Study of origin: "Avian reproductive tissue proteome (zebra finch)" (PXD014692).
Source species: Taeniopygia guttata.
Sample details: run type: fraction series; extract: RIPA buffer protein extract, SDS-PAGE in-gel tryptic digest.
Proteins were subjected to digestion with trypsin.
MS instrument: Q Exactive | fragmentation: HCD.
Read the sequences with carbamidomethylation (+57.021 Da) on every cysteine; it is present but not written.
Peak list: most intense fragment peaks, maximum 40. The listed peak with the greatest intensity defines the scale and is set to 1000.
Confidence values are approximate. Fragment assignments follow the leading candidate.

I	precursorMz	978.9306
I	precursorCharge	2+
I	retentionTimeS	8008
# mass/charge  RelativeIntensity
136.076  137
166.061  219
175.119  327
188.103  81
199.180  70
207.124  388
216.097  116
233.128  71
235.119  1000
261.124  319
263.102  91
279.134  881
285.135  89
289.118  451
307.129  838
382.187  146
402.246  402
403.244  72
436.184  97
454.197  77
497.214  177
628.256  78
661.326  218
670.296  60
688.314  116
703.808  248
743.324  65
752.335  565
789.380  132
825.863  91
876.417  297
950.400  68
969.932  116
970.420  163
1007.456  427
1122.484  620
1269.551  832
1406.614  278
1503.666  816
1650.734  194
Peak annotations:
ion	m/z
y1 +R	175.119
y3 +QV	402.246
y6 +GSD	661.326
y7 +Q	789.380
y8 +S	876.417
y9 +M	1007.456
y10 +D	1122.484
y11 +F	1269.551
y12 +H	1406.614
y12++	703.808
y13 +P	1503.666
y13++	752.335
y14 +F	1650.734
y14++	825.863
b2 +(ac)-TY	307.129
b3 +F	454.197
b5 +PH	688.314
b7 +FD	950.400
y13-H2O++	743.324
b2-H2O	289.118
b3-H2O	436.184
b5-H2O	670.296
a2	279.134
p-H2O++	969.932
p-NH3++	970.420
SQ-CO internal	188.103
PH-CO internal	207.124
SQ internal	216.097
PH internal	235.119
FD internal	263.102
HF internal	285.135
FPH internal	382.187
PHFD internal	497.214
PHFDM internal	628.256
immonium Y	136.076
Likeliest peptide: (ac)-TYFPHFDMSQGSDQVR
Conf.: 80%
Competing matches: none of these - 20%
Neutral mass: 1955.847 Da